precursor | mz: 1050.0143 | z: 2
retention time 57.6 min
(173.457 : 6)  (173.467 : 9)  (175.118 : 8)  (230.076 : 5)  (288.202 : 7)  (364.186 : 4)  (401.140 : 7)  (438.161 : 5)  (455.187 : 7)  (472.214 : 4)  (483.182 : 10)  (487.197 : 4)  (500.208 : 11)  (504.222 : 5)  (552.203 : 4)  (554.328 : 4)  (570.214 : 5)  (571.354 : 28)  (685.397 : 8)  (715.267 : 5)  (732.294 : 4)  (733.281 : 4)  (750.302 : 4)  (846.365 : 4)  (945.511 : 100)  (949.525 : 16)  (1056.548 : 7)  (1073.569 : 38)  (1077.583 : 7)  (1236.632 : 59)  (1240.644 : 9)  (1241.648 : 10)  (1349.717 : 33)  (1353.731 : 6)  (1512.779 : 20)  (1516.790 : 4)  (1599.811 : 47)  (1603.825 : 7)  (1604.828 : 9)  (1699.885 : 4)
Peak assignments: 945.511 (y8), 1236.632 (y10), 1599.811 (y13), 1073.569 (y9), 1349.717 (y11), 571.354 (y5), 1512.779 (y12), 500.208 (b5), 483.182 (b5-NH3), 685.397 (y6), 175.118 (y1), 1056.548 (y9-NH3), 401.140 (b4), 288.202 (y2), 570.214 (b6-NH3), 230.076 (internal-ND), 846.365 (b8-NH3), 750.302 (b7), 472.214 (a5), 554.328 (y5-NH3), 364.186 (internal-SYL), 733.281 (b7-NH3), 732.294 (b7-H2O)
Sequence: GNDNVSYLYQPYNPSVLR [99%]
Elemental formula: C94H139N25O30
Bond coverage: 11 of 17
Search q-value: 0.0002
Residues the ladder does not order: G1-N4, P11-Y12, P14-V16

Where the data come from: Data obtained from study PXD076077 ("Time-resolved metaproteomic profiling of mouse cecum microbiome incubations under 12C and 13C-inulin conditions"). The peptides come from proteins digested with trypsin. The instrument was Orbitrap Fusion, and the fragmentation method was HCD.